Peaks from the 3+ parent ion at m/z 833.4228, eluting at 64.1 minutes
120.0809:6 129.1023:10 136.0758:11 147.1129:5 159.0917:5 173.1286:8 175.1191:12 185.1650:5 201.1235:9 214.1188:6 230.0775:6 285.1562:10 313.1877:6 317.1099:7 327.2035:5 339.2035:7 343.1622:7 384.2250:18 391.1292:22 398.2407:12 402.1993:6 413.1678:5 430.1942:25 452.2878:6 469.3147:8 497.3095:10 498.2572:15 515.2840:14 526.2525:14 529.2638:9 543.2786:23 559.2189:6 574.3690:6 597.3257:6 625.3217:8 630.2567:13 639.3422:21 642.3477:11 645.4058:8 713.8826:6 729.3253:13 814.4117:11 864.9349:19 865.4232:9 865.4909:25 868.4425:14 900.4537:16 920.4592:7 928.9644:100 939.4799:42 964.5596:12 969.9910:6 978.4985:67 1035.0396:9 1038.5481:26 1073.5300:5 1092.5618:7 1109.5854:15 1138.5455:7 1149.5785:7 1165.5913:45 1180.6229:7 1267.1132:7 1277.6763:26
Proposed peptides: {"LSDNLVGATSDTSC[+57.0215]LVGYASALKR": "99%"}
Mods: carbamidomethylation on C14 | Chemical formula: C105H176N30O38S | Calculated monoisotopic mass: 2497.2483 Da | Error: -0.7 ppm | Bonds covered: 12 of 23 | Observed mass: 2497.247 Da
Marked peaks: 175.12: y1; 574.37: y5; 645.41: y6; 865.49: y8; 964.56: y9; 814.41: y15++; 864.93: y16++; 900.45: y17++; 928.96: y18++; 978.50: y19++; 1035.04: y20++; 1149.58: y22++; 201.12: b2; 430.19: b4; 543.28: b5; 642.35: b6; 920.46: y18-NH3++; 969.99: y19-NH3++; 413.17: b4-NH3; 526.25: b5-NH3; 625.32: b6-NH3; 173.13: a2; 402.20: a4; 515.28: a5; 230.08: int(DN); 317.11: int(SDN); 327.20: int(NLV); 343.16: int(DNL); 384.23: int(NLVG); 136.08: Y immonium
Apparently also in the isolation window: MGSDPAAVAFDTLSSAK (2+, m/z 834.40): 147.11: y1; 391.13: b4; 559.22: b6; 630.26: b7; 729.33: b8; 868.44: y8; 939.48: y9; 1038.55: y10; 1109.59: y11; 1180.62: y12; 1277.68: y13

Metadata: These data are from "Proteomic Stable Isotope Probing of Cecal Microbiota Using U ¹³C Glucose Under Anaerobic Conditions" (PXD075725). Recorded for this sample: organism: mouse cecal microbiota; treatment: 100% U-13C glucose labelling; medium: deoxygenated M9 medium with 0.3 g/L sodium thioglycolate; setting: anaerobic incubation. Protease: trypsin. Fragmentation: HCD; instrument: Orbitrap Fusion Lumos.